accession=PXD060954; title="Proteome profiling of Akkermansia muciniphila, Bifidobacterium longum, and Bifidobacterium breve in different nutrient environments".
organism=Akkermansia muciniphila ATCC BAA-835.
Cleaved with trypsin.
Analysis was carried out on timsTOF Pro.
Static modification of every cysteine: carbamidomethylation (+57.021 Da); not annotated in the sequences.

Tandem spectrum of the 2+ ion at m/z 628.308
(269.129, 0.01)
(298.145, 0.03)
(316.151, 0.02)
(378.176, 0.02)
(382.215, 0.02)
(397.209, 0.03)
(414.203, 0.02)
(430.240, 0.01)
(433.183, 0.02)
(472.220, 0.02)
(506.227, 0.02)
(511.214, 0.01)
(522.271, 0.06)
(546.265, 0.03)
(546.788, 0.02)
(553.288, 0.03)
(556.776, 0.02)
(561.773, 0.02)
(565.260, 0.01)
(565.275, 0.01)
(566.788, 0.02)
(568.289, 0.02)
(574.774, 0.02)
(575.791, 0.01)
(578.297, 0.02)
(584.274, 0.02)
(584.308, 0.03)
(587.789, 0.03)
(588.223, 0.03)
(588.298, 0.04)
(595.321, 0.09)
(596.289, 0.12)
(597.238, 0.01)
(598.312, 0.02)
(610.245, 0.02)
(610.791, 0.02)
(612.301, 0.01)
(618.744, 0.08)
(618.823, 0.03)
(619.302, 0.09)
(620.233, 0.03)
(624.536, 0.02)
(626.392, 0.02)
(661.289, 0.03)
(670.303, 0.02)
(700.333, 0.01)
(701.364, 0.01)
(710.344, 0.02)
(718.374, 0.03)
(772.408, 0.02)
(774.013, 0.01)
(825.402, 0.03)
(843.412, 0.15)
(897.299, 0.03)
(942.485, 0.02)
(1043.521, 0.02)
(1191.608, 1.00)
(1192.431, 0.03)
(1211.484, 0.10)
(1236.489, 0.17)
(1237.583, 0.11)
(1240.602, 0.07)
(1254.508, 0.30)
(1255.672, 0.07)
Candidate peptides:
* REM[Oxidation]LDSLGYR (prob. 90%)
Calculated monoisotopic mass: 1254.6027 Da
Cleavages seen: 3 of 9
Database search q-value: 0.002
Taxon: Akkermansia muciniphila
Order not fixed by the main ion series: R1-M3, S6-R10
Identified fragments:
b(2)-NH3 269.129
y(3)-NH3 378.176
b(3) 433.183
b(4) 546.265
y(5)-NH3 578.297
y(5) 595.321
p-H2O++ 619.302
b(5) 661.289
y(6) 710.344
b(7)-H2O 843.412